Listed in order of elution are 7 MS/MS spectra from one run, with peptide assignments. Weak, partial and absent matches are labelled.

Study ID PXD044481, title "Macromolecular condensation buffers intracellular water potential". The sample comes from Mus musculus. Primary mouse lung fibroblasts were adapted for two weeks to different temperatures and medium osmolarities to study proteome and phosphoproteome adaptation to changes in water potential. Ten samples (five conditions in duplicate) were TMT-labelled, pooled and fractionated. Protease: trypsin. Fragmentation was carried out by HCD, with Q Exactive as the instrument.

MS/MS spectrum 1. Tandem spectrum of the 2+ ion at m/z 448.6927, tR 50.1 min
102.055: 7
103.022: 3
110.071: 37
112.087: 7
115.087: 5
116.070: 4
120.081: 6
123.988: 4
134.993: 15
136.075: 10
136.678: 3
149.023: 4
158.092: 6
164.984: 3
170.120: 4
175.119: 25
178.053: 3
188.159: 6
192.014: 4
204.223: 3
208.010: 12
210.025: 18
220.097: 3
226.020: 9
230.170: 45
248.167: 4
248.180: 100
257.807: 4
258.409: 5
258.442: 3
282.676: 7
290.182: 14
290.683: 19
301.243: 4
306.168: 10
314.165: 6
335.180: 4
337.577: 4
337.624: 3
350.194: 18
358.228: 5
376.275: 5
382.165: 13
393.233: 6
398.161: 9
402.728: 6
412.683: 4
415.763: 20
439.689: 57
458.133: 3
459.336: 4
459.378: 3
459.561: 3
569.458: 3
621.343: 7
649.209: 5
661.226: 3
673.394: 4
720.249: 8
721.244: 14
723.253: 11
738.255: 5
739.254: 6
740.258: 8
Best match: no confident match

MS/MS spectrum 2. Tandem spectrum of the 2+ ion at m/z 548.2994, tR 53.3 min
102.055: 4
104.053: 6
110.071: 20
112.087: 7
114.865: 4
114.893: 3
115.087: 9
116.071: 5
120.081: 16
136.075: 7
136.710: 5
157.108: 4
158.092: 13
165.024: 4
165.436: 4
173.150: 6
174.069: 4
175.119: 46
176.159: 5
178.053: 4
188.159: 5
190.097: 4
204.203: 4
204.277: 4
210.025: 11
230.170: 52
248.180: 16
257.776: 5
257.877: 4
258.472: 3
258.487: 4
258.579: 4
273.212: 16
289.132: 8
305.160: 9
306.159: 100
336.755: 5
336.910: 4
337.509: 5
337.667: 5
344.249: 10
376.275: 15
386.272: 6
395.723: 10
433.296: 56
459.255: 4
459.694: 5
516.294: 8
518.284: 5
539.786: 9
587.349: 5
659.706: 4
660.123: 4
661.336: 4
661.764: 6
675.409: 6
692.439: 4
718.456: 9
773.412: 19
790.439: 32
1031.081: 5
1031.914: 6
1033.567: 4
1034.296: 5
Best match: [+229.1629]-RAFADMR
Estimated confidence: speculative
Peak identities: 104.053 = imm M, 112.087 = imm R-NH3, 120.081 = imm F, 157.108 = y1-H2O, 158.092 = y1-NH3, 175.119 = y1, 230.170 = cleaved tag, 289.132 = y2-NH3, 306.159 = y2, 386.272 = b1, 395.723 = b5^2, 539.786 = precursor-NH3^2, 587.349 = b3-NH3, 675.409 = b4, 773.412 = b5-NH3, 790.439 = b5

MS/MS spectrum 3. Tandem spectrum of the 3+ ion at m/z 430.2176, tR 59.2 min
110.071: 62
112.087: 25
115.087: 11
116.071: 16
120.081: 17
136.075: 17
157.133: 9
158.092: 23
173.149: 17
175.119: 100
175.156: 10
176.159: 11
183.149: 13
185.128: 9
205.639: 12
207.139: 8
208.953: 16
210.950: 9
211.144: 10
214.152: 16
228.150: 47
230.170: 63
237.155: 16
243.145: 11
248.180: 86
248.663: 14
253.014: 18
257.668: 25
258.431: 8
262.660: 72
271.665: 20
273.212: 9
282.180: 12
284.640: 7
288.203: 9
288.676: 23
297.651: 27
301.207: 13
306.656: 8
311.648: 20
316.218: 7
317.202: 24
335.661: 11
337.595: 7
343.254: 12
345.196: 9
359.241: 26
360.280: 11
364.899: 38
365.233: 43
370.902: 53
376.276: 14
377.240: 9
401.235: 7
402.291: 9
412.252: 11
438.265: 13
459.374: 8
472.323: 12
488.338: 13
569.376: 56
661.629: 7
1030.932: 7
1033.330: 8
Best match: unknown

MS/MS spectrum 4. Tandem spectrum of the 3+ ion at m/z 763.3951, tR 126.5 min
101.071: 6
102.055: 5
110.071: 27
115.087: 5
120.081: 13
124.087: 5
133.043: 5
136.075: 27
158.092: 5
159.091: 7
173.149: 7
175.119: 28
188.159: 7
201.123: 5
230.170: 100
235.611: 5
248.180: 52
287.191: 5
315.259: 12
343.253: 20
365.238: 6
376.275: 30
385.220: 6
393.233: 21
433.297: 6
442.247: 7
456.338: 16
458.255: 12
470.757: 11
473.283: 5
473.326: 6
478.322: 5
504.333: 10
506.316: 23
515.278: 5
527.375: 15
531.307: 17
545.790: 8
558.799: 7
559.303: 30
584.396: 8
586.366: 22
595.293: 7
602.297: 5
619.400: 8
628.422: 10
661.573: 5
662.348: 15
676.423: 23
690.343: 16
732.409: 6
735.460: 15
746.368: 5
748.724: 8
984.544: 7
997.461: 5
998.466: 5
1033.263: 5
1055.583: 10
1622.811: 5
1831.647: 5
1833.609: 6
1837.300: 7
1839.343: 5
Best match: no confident match

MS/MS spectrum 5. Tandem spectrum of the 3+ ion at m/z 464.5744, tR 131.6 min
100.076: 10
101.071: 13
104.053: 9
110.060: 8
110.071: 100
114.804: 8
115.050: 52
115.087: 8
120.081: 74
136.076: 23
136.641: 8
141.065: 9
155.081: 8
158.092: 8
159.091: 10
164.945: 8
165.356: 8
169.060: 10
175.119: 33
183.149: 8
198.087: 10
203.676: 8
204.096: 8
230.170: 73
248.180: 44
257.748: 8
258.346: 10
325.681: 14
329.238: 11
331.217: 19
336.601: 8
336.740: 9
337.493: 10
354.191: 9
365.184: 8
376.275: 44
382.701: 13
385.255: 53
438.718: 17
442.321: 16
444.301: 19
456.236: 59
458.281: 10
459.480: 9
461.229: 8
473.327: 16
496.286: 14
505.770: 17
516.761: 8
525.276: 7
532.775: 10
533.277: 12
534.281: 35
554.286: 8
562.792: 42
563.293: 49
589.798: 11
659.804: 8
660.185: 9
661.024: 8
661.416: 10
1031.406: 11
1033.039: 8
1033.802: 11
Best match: no peptide assigned

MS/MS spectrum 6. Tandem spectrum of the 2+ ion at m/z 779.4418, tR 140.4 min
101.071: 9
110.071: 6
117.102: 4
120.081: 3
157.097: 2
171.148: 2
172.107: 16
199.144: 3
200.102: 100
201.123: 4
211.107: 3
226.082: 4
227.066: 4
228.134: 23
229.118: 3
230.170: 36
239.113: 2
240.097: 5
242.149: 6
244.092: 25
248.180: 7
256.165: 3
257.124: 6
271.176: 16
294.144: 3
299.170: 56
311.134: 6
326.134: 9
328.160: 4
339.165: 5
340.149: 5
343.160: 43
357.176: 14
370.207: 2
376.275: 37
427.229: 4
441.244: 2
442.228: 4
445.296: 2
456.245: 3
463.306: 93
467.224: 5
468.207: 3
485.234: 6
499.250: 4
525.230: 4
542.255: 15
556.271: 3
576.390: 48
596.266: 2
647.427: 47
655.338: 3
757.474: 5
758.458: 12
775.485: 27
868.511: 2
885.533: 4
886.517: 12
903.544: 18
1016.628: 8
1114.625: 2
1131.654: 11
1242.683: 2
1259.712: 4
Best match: unassigned

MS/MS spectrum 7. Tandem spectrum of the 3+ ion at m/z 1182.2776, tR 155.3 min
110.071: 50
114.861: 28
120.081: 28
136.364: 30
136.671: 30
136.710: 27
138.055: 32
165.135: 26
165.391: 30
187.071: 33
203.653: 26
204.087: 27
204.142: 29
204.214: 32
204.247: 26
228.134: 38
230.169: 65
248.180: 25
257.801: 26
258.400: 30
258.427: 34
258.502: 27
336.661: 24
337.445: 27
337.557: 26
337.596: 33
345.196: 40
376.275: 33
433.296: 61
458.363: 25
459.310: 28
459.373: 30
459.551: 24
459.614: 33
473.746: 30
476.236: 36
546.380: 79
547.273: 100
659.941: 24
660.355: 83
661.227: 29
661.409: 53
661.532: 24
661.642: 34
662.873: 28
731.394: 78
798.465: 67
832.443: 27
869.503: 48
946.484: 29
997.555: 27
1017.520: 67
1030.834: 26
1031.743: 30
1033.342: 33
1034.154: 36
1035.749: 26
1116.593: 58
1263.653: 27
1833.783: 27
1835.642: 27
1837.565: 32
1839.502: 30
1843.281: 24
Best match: not identified